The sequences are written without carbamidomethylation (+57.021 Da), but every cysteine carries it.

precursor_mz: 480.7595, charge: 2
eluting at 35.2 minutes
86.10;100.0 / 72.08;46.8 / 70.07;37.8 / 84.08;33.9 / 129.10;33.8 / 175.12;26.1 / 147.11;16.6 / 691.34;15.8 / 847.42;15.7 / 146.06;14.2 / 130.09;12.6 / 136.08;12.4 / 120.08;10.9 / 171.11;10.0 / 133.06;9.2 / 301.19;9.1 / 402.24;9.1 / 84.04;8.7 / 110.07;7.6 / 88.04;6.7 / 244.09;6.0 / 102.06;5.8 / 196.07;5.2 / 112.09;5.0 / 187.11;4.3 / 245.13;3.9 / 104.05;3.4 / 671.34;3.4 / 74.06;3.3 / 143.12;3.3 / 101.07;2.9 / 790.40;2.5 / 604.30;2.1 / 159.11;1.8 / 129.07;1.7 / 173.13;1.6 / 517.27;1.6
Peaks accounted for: 175.12 y1 +R, 402.24 y3 +LN, 517.27 y4 +D, 604.30 y5 +S, 691.34 y6 +S, 790.40 y7 +V, 847.42 y8 +G, 171.11 b2 +IG, 143.12 a2, 159.11 VS-CO internal, 187.11 VS internal, 72.08 imm(V), 86.10 imm(L/I), 88.04 imm(D), 112.09 imm(R-NH3)
Top candidate: IGVSSDLNR
Reliability: 0.99
PTMs: none
Formula: C39H69N13O15
Calculated monoisotopic mass: 959.5036 Da
Intensity explained: 51%
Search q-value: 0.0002
Precursor neutral mass: 959.504 Da

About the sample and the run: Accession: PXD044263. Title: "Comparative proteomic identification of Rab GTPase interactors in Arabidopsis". Sample organism: Arabidopsis thaliana. Experimental condition: strain: Col-0; material: roots; treatment: naphthyl acetic acid; dose: 5 µM; time: 3 days after treatment (17 days growth); medium: 0.3x Murashige and Skoog, 1% sucrose, liquid; extract: anti-GFP co-immunoprecipitation of crosslinked microsomes. Peptides were generated by digestion with trypsin. Instrument for these spectra: Q Exactive.